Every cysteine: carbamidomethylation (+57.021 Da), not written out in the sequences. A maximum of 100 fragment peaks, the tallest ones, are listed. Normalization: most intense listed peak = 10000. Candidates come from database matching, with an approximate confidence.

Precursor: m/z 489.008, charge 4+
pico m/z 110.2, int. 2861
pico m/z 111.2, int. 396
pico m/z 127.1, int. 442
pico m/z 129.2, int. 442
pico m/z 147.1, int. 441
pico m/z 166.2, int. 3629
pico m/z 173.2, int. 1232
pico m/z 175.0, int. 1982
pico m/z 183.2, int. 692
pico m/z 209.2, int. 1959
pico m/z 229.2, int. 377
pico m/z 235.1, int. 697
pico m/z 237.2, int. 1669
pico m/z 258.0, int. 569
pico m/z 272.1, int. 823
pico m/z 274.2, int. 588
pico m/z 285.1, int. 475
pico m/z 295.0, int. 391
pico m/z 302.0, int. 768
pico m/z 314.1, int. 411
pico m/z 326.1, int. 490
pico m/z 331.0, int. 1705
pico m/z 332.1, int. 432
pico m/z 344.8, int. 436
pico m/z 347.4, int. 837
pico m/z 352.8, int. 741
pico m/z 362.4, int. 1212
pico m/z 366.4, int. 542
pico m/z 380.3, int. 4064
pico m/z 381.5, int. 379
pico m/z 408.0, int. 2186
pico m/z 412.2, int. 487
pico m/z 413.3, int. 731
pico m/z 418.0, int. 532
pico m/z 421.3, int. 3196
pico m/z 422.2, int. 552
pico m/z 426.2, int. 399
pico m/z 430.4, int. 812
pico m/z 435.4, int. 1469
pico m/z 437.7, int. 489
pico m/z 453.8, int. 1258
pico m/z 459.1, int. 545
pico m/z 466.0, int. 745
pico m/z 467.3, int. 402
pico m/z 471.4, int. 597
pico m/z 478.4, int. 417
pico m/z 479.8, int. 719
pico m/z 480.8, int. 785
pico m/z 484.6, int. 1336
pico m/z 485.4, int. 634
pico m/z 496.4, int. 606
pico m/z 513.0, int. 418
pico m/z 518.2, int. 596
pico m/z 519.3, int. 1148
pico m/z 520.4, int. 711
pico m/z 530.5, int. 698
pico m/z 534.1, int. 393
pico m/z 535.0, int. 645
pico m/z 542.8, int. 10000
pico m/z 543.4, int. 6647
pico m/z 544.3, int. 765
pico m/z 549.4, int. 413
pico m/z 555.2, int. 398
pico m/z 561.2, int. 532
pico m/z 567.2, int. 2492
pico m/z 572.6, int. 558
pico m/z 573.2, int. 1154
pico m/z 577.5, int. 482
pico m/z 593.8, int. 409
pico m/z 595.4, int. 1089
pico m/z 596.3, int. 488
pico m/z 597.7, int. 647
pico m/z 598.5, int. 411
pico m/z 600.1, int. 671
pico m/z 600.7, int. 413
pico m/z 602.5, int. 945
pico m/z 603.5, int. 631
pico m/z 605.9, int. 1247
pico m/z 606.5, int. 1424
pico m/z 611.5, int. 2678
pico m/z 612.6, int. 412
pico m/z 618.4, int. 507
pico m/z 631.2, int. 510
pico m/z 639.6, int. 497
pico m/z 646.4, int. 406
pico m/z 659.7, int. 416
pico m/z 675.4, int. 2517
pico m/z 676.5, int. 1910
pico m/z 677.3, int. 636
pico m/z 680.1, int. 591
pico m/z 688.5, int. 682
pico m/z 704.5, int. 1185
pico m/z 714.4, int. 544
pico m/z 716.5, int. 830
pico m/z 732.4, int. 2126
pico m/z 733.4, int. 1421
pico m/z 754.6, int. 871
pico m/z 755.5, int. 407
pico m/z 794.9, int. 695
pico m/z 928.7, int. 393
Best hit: HVETQHHPIDTVLDRR
Assignment confidence: high, 99%
Modified residues: none; Elemental formula: C83H133N29O26; Calculated mass: 1951.9977 Da; Intensity explained: 42%; Cleavages seen: 9 of 15; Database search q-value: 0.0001; Measured neutral mass: 1952.003 Da; Order taken from the database: H1-V2, E3-T4, P8-D10, T11-L13
Peaks accounted for: 166.2 (y(2)++) | 175.0 (y(1)) | 209.2 (a(2)) | 237.2 (b(2)) | 331.0 (y(2)) | 362.4 (y(9)+++) | 380.3 (y(6)++) | 408.0 (y(10)+++) | 435.4 (b(7)++) | 453.8 (y(11)+++) | 467.3 (b(4)) | 484.6 (p-H2O++++) | 542.8 (y(9)++) | 567.2 (a(5) or y(14)-H2O+++) | 573.2 (y(14)+++) | 595.4 (b(5)) | 596.3 (b(5) M+1) | 602.5 (y(10)-H2O++) | 611.5 (y(10)++) | 732.4 (b(6)) | 754.6 (b(13)++)

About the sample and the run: This sample is of Methylorubrum extorquens PA1 origin. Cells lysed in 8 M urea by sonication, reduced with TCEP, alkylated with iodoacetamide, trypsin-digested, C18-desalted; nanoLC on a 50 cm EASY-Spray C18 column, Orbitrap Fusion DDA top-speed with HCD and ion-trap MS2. Sample conditions: strain: PA1; material: bacterial cells; setting: in planta (Arabidopsis thaliana phyllosphere). Protease: trypsin. Fragmentation: HCD; instrument: Orbitrap Fusion. Fragment m/z values are accurate only to about 0.5.